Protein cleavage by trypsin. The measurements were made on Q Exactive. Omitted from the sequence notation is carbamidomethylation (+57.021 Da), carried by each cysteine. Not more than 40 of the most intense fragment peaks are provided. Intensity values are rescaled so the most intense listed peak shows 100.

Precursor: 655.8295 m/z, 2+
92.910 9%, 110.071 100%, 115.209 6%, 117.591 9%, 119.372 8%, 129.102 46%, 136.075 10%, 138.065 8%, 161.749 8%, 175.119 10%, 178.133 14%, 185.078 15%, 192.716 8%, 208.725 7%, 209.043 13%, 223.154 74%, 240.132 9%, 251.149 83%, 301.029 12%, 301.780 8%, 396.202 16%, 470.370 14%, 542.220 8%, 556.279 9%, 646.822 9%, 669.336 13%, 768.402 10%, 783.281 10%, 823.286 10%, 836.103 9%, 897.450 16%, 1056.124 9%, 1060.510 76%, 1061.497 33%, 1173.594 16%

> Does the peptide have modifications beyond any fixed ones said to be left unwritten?
No, none to report.

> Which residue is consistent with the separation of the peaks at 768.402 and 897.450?
Gap of 129.048 observed, consistent with residue mass 129.043 for glutamate (E).

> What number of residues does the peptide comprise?
Number of residues: 11.

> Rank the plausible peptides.
HLYEVTQHAGR
Confidence: secure
Could also be: none

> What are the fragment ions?
- 175.12: y1 +R
- 669.34: y6
- 768.40: y7 +V
- 897.45: y8 +E
- 1060.51: y9 +Y
- 1173.59: y10 +L
- 251.15: b2 +HL
- 396.20: b3-H2O
- 223.15: a2
- 646.82: precursor-H2O^2
- 110.07: Imm-H
- 136.08: Imm-Y

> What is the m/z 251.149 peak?
The ion at m/z 251.149 is b2, corresponding to the first 2 residues (HL), charge 1+.

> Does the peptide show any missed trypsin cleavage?
None were missed.

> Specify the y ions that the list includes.
y1, y6, y7, y8, y9 and y10.

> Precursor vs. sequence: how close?
m/z calculated: 655.8336. Resulting error: -6.3 ppm.